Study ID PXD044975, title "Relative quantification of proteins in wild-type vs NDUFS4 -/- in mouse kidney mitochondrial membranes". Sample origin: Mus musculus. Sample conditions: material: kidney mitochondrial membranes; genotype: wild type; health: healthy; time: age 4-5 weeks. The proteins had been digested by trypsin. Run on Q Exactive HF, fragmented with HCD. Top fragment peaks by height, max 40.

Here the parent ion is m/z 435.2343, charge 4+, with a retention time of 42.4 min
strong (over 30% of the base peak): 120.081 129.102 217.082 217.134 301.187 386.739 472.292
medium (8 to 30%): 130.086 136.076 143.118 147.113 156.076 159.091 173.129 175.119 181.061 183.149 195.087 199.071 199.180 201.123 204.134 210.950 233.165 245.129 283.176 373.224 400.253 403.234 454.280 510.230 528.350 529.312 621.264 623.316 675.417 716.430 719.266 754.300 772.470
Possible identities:
  DEGHLSDIVPFKVPGK (99%)
Elemental formula: C79H124N20O24
Monoisotopic mass: 1736.9097 Da
Precursor mass error: -0.9 ppm
Intensity explained: 72%
Bond coverage: 8 of 15
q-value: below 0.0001
Source protein: Trifunctional enzyme subunit beta, mitochondrial (Hadhb, Q99JY0)
Precursor neutral mass: 1736.908 Da
Explained peaks:
* 301.19 = y(3)
* 120.08 = imm(F)
* 129.10 = y(1)-H2O
* 386.74 = y(7)²⁺
* 217.13 = int(PF-CO)
* 472.29 = int(VPFK)
* 217.08 = a(2)
* 772.47 = y(7)
* 245.13 = int(PF)
* 147.11 = y(1)
* 373.22 = int(PFK)
* 201.12 = int(LS)
* 130.09 = y(1)-NH3
* 400.25 = y(4)
* 195.09 = int(GH)
* 204.13 = y(2)
* 754.30 = b(7)
* 675.42 = y(6)
* 283.18 = y(3)-H2O
* 528.35 = y(5)
* 621.26 = b(6)-H2O
* 173.13 = int(LS-CO)